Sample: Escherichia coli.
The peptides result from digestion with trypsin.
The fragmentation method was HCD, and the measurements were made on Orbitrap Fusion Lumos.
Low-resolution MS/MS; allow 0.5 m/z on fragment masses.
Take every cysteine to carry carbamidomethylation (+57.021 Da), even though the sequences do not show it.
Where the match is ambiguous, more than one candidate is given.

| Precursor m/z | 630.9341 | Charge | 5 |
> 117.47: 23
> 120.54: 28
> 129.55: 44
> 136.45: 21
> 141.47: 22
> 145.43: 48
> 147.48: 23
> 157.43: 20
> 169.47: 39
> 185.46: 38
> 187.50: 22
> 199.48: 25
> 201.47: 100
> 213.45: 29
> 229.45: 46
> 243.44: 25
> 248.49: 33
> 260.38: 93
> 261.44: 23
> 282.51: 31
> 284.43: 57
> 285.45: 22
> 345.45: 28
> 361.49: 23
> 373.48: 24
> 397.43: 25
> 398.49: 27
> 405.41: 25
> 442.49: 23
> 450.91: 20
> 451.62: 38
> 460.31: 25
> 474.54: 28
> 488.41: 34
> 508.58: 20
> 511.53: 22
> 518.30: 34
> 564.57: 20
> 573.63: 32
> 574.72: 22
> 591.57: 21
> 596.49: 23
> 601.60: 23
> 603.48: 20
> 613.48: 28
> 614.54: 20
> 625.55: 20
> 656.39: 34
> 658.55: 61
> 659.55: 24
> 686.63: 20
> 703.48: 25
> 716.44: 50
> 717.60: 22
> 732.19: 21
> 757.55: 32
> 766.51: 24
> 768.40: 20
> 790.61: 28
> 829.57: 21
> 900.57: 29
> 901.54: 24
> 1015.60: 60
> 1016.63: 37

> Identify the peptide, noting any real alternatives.
#1 SGDIDPAIIFHLHDTLGM[Oxidation]SVDAINKLLTK (very strong, 99%)

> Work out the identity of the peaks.
147.48 y1 | 248.49 y2 | 361.49 y3 | 474.54 y4 | 716.44 y6 | 829.57 y7 | 1015.60 y9 | 508.58 y9++ | 601.60 y11++ | 145.43 b2 | 260.38 b3 | 373.48 b4 | 488.41 b5 | 656.39 b7 | 766.51 b14++ | 757.55 y20+++ or b14-H2O++ | 717.60 y6 isotope | 1016.63 y9 isotope

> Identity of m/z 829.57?
Identity of m/z 829.57: y7 - the last 7 residues (INKLLTK), charge 1+.